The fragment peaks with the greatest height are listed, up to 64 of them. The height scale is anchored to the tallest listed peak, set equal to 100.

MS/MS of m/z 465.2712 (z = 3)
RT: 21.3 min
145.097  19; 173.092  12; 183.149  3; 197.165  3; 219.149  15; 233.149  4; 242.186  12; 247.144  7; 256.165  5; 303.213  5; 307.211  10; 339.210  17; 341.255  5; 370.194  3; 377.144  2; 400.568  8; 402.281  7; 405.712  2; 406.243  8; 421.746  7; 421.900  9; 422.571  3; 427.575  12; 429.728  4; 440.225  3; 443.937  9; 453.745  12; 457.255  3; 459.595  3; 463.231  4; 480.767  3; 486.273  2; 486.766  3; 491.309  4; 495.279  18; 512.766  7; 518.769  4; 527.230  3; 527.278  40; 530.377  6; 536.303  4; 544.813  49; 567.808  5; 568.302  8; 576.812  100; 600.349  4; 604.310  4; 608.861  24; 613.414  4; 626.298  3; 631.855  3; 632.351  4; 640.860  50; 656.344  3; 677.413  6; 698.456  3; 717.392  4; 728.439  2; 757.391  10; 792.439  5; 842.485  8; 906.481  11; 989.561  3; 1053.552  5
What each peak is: 219.149 int(VF-CO); 242.186 b2+; 247.144 int(VF); 303.213 y2+; 307.211 y5-CH4SO++; 339.210 y5++; 341.255 b3+; 377.144 int(FND); 402.281 y3+; 421.746 y7-CH4SO++; 427.575 y10+++; 443.937 prec-CH4SO+++; 453.745 y7++; 459.595 prec-NH3+++; 495.279 y8-CH4SO++; 518.769 y8-NH3++; 527.278 y8++; 530.377 y4+; 544.813 y9-CH4SO++; 567.808 y9-H2O++; 568.302 y9-NH3++; 576.812 y9++; 608.861 y10-CH4SO++; 613.414 y5-CH4SO+; 631.855 y10-H2O++; 632.351 y10-NH3++; 640.860 y10++; 677.413 y5+; 717.392 b6+; 728.439 y6-CH4SO+; 792.439 y6+; 842.485 y7-CH4SO+; 906.481 y7+; 1053.552 y8+
First choice: IKVFNDM[Oxidation]KVRK - 99%
PTMs: oxidation on M7
Calculated monoisotopic mass: 1392.7911 Da
Cleavages seen: 9 of 10
Precursor neutral mass: 1392.792 Da
Order taken from the database: R10-K11

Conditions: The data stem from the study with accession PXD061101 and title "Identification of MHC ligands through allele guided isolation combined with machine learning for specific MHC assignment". Sampled organism(s): Homo sapiens. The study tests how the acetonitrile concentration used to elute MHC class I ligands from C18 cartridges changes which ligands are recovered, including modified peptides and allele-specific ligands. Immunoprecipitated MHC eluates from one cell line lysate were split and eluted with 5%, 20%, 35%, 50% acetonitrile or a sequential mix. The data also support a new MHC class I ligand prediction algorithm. Take into account that no protease digestion was applied to these peptides. Spectra were acquired by HCD fragmentation; the instrument was Q Exactive.